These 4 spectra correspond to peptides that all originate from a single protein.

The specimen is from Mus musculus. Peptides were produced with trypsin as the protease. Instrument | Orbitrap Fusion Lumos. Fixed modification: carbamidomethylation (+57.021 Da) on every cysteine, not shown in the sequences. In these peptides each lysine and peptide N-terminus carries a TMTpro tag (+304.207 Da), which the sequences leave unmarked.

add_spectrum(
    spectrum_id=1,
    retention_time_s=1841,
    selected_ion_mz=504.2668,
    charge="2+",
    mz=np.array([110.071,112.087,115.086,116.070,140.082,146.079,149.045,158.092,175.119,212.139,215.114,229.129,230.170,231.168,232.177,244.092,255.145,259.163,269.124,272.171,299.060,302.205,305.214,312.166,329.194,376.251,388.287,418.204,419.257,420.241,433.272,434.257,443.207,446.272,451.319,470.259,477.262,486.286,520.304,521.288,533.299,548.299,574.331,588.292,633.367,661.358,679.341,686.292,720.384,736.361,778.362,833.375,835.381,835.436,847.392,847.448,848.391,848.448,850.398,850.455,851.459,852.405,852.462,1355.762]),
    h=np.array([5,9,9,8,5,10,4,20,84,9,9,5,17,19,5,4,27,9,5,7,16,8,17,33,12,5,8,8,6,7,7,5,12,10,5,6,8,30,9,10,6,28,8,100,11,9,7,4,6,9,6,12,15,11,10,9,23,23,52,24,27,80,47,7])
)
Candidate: DGAMGPR, probability 99%
Interpreted peaks: 175.119 y1; 272.171 y2; 329.194 y3; 588.292 y6; 420.241 b1; 477.262 b2; 548.299 b3; 679.341 b4; 736.361 b5; 158.092 y1-NH3; 255.145 y2-NH3; 312.166 y3-NH3; 443.207 y4-NH3; 520.304 a3; 112.087 immonium R-NH3; 305.214 cleaved tag

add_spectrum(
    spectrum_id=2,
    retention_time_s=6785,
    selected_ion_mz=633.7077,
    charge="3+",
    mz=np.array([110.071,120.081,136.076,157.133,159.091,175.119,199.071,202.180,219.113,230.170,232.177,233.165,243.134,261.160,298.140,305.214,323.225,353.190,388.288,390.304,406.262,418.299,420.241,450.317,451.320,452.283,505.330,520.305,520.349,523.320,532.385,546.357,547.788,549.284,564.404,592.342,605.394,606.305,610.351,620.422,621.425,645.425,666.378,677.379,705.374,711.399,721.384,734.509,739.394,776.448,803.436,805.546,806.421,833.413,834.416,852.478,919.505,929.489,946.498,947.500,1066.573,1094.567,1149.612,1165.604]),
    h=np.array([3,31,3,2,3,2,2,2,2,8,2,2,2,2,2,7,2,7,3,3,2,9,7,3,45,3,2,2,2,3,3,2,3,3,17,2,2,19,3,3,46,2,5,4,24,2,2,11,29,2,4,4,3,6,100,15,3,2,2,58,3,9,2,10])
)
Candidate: DEGVELFAIGIK, probability 99%
Interpreted peaks: 451.320 y1; 564.404 y2; 621.425 y3; 734.509 y4; 805.546 y5; 420.241 b1; 549.284 b2; 606.305 b3; 705.374 b4; 834.416 b5; 947.500 b6; 1094.567 b7; 1165.604 b8; 929.489 b6-H2O; 677.379 a4; 806.421 a5; 919.505 a6; 1066.573 a7; 219.113 int(FA); 233.165 int(LF-CO); 243.134 int(EL); 261.160 int(LF); 120.081 immonium F; 305.214 cleaved tag

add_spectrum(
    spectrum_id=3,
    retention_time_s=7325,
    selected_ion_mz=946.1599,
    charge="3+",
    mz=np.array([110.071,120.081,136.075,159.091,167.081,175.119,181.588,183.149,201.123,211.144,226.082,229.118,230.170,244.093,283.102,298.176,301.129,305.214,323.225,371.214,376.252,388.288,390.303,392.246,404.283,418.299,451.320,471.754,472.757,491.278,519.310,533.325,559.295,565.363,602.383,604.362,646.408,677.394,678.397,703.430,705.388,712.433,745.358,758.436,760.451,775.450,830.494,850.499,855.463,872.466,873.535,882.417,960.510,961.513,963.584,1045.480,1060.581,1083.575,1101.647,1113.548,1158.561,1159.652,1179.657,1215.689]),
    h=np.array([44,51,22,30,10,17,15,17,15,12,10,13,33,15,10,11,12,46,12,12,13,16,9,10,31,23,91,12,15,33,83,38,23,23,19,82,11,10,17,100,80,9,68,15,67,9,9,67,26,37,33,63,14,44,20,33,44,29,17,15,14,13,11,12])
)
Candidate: ADIVFLTDASWSIGDDNFNK, probability 99%
Interpreted peaks: 451.320 y1; 565.363 y2; 712.433 y3; 1113.548 y7; 376.252 b1; 491.278 b2; 604.362 b3; 703.430 b4; 850.499 b5; 963.584 b6; 1179.657 b8; 120.081 immonium F; 159.091 immonium W; 305.214 cleaved tag

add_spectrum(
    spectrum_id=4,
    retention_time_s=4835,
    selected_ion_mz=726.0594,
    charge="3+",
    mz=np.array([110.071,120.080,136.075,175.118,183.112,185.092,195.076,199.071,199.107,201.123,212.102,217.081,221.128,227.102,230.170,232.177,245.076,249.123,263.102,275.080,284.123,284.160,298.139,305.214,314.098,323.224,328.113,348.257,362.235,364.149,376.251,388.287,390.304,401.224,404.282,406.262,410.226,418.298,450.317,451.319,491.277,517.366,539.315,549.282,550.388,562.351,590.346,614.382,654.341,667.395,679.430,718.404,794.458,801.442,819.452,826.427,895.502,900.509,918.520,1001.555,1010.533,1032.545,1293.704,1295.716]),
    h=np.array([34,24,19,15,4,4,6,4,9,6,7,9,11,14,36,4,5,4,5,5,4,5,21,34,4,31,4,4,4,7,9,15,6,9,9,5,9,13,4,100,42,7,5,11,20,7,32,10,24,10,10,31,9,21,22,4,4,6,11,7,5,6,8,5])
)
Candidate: GEVQTVTFDTDEVK, probability 99%
Interpreted peaks: 451.319 y1; 550.388 y2; 679.430 y3; 794.458 y4; 895.502 y5; 1010.533 y6; 362.235 b1; 491.277 b2; 590.346 b3; 718.404 b4; 819.452 b5; 918.520 b6; 801.442 b5-H2O; 900.509 b6-H2O; 1001.555 b7-H2O; 562.351 a3; 183.112 int(TV-H2O); 199.071 int(DT-H2O); 201.123 int(TV); 217.081 int(DT); 221.128 int(TF-CO); 245.076 int(DE); 249.123 int(TF); 263.102 int(FD); 364.149 int(TFD); 120.080 immonium F; 305.214 cleaved tag

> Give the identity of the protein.
Collagen alpha-1(XII) chain (Col12a1, Q60847).